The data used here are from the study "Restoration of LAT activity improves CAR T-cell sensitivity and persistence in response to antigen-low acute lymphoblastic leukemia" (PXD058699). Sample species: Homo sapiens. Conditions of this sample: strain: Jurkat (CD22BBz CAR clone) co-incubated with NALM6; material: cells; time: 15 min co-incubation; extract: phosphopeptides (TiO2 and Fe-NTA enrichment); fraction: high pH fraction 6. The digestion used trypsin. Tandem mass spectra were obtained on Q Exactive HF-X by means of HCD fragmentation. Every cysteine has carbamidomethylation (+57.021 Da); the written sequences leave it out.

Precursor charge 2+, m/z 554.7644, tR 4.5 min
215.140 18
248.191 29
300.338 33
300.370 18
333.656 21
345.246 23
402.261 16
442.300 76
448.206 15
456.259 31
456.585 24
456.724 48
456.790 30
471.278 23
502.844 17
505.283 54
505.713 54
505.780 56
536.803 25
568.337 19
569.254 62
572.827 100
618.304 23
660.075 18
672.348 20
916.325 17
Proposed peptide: AR[+6.0201]S[+79.9663]VS[+79.9663]PPPK[+4.0251] (0.99)
Theoretical neutral mass: 1107.5124 Da | Bonds covered: 3 of 8 | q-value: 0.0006 | From protein: Serine/arginine-rich splicing factor 6 (SRSF6, Q13247) | Organism: Homo sapiens | Measured neutral mass: 1107.514 Da | Stretches of unproven order: A1-S5, P8-K9
Peak identities: 248.191 (y2), 345.246 (y3), 442.300 (y4), 402.261 (b4-H3PO4), 569.254 (b5-H3PO4), 333.656 (b6-H3PO4++), 505.780 (p-H3PO4++)